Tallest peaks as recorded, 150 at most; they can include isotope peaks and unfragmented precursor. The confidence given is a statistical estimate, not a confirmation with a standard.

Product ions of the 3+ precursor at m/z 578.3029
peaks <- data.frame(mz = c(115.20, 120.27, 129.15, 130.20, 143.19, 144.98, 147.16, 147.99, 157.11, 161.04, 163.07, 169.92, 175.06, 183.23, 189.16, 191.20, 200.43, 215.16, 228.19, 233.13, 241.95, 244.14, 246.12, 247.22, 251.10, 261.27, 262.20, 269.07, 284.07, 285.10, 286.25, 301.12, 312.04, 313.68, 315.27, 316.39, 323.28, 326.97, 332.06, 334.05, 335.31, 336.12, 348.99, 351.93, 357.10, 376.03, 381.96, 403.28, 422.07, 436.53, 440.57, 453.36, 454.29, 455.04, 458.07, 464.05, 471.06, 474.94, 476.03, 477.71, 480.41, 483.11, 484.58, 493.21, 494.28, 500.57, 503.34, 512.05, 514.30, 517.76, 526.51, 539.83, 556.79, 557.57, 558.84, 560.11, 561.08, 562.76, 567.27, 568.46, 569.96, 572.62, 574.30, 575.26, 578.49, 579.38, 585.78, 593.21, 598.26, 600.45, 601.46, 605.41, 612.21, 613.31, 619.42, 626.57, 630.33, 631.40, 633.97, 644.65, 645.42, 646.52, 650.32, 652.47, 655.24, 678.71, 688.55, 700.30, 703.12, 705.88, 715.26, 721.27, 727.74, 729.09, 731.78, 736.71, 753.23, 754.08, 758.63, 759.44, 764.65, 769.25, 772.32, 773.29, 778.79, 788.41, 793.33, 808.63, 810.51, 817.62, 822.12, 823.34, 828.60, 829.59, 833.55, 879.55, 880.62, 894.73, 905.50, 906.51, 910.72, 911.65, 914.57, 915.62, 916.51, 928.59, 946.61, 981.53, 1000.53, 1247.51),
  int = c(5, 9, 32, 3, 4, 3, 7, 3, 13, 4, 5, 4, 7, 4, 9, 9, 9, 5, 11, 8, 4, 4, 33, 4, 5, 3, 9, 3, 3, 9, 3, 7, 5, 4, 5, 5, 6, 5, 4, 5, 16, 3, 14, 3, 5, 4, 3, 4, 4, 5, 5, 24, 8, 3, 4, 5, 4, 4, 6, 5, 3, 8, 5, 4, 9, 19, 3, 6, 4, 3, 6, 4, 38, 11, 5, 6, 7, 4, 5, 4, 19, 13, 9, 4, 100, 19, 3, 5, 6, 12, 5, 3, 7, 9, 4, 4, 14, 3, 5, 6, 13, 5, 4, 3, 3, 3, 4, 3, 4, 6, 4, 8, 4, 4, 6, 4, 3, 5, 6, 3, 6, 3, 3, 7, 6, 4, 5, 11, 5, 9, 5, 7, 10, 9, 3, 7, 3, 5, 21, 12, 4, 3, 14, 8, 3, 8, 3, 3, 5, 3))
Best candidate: VTGKDVPMPYAANLEK (almost certain, 98%)
Modifications: none
Elemental formula: C77H125N19O24S
Matched intensity: 17%
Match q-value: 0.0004
Annotation: 147.16 [y1]; 503.34 [y4]; 574.30 [y5]; 645.42 [y6]; 905.50 [y8]; 453.36 [y8²⁺]; 817.62 [y15²⁺]; 600.45 [b6]; 828.60 [b8]; 129.15 [y1-H2O]; 183.23 [b2-H2O]; 808.63 [y7 or y15-H2O²⁺]; 572.62 [precursor-H2O³⁺]; 575.26 [y5+i]; 601.46 [b6+i]; 646.52 [y6+i]; 906.51 [y8+i]

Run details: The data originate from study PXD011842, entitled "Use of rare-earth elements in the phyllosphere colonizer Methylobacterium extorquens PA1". The sample was prepared from Methylorubrum extorquens PA1. The proteins had been digested by trypsin. Instrument used: Orbitrap Fusion. Fragmentation used: HCD. Expect fragment mass errors of up to 0.5 m/z.